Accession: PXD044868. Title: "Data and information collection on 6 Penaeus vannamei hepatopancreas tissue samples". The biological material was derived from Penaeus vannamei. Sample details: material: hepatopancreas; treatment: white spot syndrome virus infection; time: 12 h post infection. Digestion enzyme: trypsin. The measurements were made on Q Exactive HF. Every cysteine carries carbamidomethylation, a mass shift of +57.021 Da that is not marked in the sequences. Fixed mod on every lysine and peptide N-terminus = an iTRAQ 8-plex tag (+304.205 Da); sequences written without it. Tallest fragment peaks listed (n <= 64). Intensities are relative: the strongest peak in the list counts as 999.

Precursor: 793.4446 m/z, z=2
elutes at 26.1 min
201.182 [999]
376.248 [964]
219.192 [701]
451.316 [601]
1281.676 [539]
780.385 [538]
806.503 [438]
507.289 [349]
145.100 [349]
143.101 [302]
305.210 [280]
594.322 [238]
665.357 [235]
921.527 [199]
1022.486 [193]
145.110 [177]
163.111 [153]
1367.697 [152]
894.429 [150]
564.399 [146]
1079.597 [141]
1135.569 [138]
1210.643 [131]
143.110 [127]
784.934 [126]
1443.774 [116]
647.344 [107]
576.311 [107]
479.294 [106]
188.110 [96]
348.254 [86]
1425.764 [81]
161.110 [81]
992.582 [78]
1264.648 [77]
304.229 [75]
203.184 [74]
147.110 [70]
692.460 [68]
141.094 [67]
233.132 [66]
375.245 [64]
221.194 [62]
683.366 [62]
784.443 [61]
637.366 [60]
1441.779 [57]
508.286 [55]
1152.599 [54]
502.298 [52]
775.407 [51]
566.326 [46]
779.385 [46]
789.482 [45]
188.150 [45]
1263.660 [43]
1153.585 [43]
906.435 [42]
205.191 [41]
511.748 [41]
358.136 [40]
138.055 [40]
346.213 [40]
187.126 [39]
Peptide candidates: {"AMSAN[Deamidated]NQLK": "99%"}
PTMs: deamidation on N5; Error: -0.5 ppm; Bond coverage: 8 of 8; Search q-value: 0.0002; Protein: Putative myosin heavy chain, non-muscle-like (C7M84_023302, A0A3R7MQU7)
Interpreted peaks: whole tag 305.210; a1 348.254; int N[Deamidated]NQ 358.136; b1 376.248; y1 451.316; a2 479.294; b2 507.289; y2 564.399; a3 566.326; b3-H2O 576.311; b3 594.322; a4 637.366; b4-H2O 647.344; b4 665.357; y3 692.460; b5 780.385; prec-H2O 2+ 784.443; prec-NH3 2+ 784.934; y4-NH3 789.482; y4 806.503; b6 894.429; y5 921.527; b7 1022.486; y7 1079.597; b8 1135.569; y8 1210.643